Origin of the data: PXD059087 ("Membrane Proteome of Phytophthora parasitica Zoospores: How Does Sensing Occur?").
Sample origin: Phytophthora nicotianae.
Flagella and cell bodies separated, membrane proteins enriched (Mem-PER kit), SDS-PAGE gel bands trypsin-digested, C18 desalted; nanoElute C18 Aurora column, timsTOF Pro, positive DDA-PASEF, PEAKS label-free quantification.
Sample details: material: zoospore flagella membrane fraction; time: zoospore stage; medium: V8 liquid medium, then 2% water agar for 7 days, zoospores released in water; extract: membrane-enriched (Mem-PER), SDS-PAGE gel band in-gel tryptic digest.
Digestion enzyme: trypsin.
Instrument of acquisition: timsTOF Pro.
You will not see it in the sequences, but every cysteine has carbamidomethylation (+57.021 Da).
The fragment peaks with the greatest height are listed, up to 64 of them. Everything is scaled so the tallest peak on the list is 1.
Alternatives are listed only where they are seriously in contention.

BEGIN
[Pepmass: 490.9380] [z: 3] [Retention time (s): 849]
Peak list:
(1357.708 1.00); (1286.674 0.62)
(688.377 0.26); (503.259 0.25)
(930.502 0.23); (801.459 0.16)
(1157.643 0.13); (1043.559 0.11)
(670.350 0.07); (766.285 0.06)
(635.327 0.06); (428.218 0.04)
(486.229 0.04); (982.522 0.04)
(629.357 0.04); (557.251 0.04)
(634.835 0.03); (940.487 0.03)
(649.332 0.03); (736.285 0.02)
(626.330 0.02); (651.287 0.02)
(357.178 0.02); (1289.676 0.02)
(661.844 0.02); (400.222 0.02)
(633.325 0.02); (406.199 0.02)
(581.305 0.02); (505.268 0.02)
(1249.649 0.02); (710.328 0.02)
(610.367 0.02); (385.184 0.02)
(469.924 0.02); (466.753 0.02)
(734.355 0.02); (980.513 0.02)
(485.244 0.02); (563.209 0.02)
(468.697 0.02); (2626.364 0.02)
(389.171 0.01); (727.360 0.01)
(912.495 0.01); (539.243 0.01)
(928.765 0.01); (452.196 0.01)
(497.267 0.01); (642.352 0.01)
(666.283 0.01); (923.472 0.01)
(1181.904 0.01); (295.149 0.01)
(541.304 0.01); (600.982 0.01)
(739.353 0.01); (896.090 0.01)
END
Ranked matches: {"IAENIELGKPGSSR": "99%"}
PTMs: none; Formula: C62H107N19O22; Calculated monoisotopic mass: 1469.7838 Da; Error: +5.7 ppm; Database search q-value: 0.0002; Observed mass: 1469.792 Da; Specificity: one end was not made by the enzyme; Residues the ladder does not order: G8-K9, G11-R14
Fragment annotation:
int. ENI	357.178
a4	400.222
y4	406.199
b4	428.218
y5-H2O	485.244
y5-NH3	486.229
y5	503.259
b5	541.304
y12-H2O 2+	634.835
y12-NH3 2+	635.327
a6	642.352
b6	670.350
y7	688.377
y8	801.459
y9-H2O	912.495
y9	930.502
y11	1157.643
y12	1286.674
y13	1357.708